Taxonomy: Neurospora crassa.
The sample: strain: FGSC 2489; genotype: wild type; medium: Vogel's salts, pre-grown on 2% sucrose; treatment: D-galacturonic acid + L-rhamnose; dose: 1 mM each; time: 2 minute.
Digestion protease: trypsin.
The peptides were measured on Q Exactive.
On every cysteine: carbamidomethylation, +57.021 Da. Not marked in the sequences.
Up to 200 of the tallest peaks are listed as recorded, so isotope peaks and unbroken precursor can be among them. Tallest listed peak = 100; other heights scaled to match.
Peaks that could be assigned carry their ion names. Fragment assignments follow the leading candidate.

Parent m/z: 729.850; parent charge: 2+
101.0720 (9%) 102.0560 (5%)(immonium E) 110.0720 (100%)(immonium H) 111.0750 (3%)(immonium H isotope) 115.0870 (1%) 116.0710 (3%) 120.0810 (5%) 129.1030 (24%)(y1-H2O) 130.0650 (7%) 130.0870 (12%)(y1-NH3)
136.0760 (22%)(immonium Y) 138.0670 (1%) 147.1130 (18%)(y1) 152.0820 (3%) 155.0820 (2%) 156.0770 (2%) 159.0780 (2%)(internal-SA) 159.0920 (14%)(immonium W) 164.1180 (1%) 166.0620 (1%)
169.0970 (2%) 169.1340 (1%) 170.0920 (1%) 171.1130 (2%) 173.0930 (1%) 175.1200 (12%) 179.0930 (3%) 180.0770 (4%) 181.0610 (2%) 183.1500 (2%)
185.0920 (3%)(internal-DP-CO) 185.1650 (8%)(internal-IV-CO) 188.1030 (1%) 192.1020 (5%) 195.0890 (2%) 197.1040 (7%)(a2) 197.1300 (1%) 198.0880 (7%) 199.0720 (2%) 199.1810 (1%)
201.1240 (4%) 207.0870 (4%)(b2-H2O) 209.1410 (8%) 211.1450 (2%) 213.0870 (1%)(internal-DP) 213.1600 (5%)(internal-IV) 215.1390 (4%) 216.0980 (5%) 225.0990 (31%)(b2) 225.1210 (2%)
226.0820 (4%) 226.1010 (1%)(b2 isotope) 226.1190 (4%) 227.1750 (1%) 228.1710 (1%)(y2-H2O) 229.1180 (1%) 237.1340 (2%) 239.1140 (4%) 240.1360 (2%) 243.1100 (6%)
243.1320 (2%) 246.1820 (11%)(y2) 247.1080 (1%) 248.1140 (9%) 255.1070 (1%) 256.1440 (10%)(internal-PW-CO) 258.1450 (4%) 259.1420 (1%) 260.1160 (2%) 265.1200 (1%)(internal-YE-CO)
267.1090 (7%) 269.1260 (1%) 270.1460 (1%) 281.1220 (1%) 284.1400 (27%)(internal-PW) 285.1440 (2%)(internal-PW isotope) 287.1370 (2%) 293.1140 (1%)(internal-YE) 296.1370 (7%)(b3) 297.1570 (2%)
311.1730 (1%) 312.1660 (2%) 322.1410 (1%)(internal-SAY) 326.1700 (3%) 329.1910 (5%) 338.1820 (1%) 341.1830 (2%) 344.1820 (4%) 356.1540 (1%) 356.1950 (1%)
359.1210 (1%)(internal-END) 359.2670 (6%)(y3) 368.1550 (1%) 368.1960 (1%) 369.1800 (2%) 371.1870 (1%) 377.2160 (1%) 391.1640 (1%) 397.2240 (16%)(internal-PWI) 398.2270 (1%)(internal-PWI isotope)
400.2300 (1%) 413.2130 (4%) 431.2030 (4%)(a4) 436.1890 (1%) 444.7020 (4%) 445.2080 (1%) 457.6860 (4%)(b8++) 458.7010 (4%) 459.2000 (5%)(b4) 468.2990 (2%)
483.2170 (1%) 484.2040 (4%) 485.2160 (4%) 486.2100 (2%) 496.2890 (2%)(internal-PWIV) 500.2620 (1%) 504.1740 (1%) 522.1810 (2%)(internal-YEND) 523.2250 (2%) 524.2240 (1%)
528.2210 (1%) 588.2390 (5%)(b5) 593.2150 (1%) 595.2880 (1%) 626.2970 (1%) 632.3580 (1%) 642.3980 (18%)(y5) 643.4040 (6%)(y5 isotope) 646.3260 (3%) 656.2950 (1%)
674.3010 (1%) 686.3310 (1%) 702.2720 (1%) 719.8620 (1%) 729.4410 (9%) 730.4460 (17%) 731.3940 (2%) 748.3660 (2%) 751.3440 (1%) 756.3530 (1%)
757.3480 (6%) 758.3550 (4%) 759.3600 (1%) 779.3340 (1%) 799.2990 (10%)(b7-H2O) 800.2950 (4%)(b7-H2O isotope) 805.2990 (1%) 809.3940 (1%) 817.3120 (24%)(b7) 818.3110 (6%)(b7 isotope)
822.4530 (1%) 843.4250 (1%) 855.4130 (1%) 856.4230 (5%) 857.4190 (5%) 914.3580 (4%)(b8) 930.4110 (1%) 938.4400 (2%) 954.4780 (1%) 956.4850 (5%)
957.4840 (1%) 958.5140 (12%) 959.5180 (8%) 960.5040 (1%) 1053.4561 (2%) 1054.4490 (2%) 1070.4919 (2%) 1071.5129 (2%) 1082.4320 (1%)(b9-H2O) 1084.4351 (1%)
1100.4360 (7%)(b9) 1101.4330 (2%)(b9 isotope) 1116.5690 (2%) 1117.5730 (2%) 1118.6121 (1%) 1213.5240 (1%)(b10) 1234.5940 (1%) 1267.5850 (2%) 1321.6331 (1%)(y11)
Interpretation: HSAYENDPWIVK
Match confidence: confident
Matched intensity: 57%
Bonds covered: 10 of 11
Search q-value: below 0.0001
Protein: GMP synthase (NCU06311, Q7SAC0)
Residues: 113-124
Taxon: Neurospora crassa
Neutral mass: 1457.685 Da
Stretches of unproven order: N6-D7